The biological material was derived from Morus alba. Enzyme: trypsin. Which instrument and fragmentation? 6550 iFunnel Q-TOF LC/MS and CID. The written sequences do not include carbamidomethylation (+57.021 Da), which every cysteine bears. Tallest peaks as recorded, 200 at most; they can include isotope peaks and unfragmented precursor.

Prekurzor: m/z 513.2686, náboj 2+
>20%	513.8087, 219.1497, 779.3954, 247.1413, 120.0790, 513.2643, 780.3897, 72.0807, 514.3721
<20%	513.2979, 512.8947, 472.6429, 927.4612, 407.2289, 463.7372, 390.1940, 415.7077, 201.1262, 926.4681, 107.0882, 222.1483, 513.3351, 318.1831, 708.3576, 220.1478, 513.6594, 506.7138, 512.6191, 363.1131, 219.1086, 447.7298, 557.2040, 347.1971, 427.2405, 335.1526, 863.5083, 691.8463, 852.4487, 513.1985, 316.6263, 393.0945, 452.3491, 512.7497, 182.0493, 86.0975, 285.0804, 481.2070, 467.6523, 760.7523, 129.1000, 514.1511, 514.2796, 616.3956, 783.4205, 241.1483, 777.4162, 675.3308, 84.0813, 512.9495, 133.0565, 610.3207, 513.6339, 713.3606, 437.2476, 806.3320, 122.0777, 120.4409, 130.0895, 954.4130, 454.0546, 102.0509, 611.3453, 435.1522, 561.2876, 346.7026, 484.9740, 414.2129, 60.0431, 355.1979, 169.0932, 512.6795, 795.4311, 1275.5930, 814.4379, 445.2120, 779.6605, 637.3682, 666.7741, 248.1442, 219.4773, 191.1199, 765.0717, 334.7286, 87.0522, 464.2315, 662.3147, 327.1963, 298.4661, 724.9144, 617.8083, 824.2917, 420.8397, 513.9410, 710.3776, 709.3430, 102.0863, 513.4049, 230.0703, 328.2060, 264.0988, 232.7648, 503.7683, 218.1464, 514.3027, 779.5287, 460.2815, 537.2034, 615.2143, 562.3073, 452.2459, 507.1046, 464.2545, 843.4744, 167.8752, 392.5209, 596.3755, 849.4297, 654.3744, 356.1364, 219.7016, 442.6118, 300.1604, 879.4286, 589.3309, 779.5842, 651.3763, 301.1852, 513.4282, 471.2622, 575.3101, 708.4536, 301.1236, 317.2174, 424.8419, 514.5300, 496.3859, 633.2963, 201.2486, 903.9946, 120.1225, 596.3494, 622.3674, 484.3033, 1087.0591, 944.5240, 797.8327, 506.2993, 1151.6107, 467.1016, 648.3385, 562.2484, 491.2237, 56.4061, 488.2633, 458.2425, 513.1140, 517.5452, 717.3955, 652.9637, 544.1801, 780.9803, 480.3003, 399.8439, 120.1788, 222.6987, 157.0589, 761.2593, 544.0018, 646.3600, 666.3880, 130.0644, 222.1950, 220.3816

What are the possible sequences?
VFAFDEVAK, 0.95

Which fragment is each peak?
72.08 -> Imm-V, 84.08 -> Imm-K-17, 120.08 -> Imm-F, 201.13 -> y2-17, 218.15 -> y2, 219.15 -> a2, 247.14 -> b2, 248.14 -> b2 13C, 317.22 -> y3, 318.18 -> b3, 390.19 -> y7^2, 463.74 -> y8^2, 481.21 -> internal FAFD, 561.29 -> y5, 708.36 -> y6, 779.40 -> y7, 879.43 -> b8, 926.47 -> y8